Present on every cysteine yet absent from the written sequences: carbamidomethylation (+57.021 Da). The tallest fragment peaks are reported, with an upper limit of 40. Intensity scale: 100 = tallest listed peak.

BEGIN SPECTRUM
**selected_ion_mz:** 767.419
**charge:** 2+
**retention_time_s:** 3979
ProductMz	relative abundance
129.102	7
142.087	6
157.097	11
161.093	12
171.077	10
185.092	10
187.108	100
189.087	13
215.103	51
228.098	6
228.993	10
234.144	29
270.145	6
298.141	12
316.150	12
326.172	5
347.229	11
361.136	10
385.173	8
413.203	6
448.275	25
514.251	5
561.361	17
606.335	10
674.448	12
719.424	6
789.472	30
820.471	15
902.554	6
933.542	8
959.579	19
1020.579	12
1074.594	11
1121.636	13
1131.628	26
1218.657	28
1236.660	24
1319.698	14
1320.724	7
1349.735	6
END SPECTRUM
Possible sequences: no confident match
Measured neutral mass: 1532.823 Da

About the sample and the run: Experimental condition: organism: Metallosphaera javensis; material: whole cells; treatment: none (host monoculture). The digest was prepared with trypsin. The measurements used Orbitrap Exploris 480 as the mass spectrometer and HCD for fragmentation.